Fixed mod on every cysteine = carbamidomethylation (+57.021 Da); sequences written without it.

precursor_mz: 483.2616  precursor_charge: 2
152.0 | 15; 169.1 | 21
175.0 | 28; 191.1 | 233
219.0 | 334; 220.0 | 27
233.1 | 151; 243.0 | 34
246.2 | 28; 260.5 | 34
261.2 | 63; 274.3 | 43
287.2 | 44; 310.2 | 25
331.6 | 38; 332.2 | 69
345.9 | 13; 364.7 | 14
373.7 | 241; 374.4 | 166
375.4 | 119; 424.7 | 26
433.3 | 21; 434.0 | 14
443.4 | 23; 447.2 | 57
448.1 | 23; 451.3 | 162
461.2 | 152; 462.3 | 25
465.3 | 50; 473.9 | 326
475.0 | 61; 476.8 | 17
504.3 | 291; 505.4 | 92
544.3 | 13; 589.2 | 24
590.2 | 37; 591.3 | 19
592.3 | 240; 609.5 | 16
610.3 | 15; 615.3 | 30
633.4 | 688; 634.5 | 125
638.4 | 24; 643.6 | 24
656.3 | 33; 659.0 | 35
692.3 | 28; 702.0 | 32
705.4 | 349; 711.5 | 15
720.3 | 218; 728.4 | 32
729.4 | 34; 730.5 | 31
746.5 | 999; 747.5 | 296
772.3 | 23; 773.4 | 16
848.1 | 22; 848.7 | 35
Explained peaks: 233.1 [a(2)+] | 246.2 [y(2)+] | 261.2 [b(2)+] | 374.4 [b(3)+] | 443.4 [b(4)-H2O+] | 461.2 [b(4)+] | 462.3 [b(4)+ 13C] | 473.9 [p-H2O++] | 589.2 [b(6)+] | 592.3 [y(6)+] | 705.4 [y(7)+] | 720.3 [b(7)+]
Likeliest peptide: M(ox)IISGAMKV (95%)
Modifications: oxidation on M1
Molecular formula: C41H76N10O12S2
Error: +0.1 ppm
Explained intensity: 27%
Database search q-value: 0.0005
Protein match: Acyl-CoA dehydrogenase (acdA_1, A0A136WBL6)
Observed mass: 964.509 Da

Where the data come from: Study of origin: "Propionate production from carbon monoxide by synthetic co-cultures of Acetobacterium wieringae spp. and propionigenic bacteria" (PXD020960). The study's record names Acetobacterium wieringae and Anaerotignum neopropionicum DSM 3847. The study asks how a synthetic co-culture of the carboxydotrophic acetogen Acetobacterium wieringae strain JM and the propionigenic Anaerotignum neopropionicum converts carbon monoxide into propionate. Co-cultures grown on CO with acetate were sampled for proteomics at the acetogenic phase (day 4) and at later propionigenic phases (days 11 and 15); gel lanes were cut into slices and measured separately. Sample details: strain: Acetobacterium wieringae strain JM + Anaerotignum neopropionicum DSM 3847; material: cell pellet; treatment: carbon monoxide with 20 mM acetate; medium: basal medium with 1 mM formate, 0.1 g/L yeast extract, 20 mM acetate, CO/N2/CO2 (50:30:20) headspace; time: day 15; extract: SDS lysate, in-gel trypsin digest; fraction: gel slice 3. Digested with trypsin. Data were collected with CID fragmentation on LTQ Orbitrap. Fragment m/z values are accurate only to about 0.5.